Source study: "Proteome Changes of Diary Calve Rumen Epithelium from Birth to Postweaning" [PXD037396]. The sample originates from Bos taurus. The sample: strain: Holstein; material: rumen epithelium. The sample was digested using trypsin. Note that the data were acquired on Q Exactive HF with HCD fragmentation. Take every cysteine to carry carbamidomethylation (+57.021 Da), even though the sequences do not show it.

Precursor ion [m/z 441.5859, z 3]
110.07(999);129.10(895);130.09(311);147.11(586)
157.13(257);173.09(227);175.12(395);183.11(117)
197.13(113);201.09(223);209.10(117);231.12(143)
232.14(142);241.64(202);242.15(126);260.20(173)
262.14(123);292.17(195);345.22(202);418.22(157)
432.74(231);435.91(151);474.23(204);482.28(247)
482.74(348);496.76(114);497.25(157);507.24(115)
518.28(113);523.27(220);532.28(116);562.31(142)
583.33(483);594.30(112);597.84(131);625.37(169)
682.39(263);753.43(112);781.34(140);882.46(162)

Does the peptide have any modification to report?
No, nothing to report.

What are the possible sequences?
KALQEQHEVLK [0.99]

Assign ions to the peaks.
y1 147.11 | y2 260.20 | y5 625.37 | y6 753.43 | y7 882.46 | y9 2+ 562.31 | y10 2+ 597.84 | b7 2+ 418.22 | b8 2+ 482.74 | b9 2+ 532.28 | y1-H2O 129.10 | y1-NH3 130.09 | y7-H2O 2+ 432.74 | y8-H2O 2+ 496.76 | y8-NH3 2+ 497.25 | b2-NH3 183.11 | b8-NH3 2+ 474.23 | b9-H2O 2+ 523.27 | precursor-NH3 3+ 435.91 | internal LQ 242.15 | Imm-H 110.07
Likely interfering peptide: EAVTHIGR [z=2] - y1 175.12 | b2 201.09 | y2 232.14 | y3 345.22 | y4 482.28 | y5 583.33 | y6 682.39